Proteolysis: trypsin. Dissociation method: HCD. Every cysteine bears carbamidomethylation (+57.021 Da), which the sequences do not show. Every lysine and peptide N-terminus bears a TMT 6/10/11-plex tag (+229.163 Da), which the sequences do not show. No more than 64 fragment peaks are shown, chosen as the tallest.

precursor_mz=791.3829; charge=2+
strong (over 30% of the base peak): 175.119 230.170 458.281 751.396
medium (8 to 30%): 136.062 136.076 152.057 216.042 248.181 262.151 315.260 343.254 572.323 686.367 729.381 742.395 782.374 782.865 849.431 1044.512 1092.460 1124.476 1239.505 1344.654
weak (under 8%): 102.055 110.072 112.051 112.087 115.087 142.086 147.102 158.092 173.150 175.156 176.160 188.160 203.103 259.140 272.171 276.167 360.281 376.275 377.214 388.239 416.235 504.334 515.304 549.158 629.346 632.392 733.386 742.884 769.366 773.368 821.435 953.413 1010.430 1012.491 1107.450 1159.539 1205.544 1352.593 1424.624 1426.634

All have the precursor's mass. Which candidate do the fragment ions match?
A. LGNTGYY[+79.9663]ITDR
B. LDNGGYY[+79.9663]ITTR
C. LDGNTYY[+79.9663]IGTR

B

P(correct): 98%
Peak assignments: 112.087 R-NH3 immonium; 136.076 Y immonium; 158.092 y_1-NH3; 175.119 y_1; 203.103 int(TT); 216.042 Y(ph) immonium; 230.170 intact tag; 259.140 y_2-NH3; 276.167 y_2; 315.260 a_1; 343.254 b_1; 377.214 y_3; 458.281 b_2; 572.323 b_3; 629.346 b_4; 686.367 b_5; 742.395 precursor-H3PO4²⁺; 782.374 precursor-H2O²⁺; 782.865 precursor-NH3²⁺; 821.435 a_6; 849.431 b_6; 953.413 y_7; 1010.430 y_8; 1092.460 b_7; 1107.450 y_9-NH3; 1124.476 y_9; 1205.544 b_8; 1239.505 y_10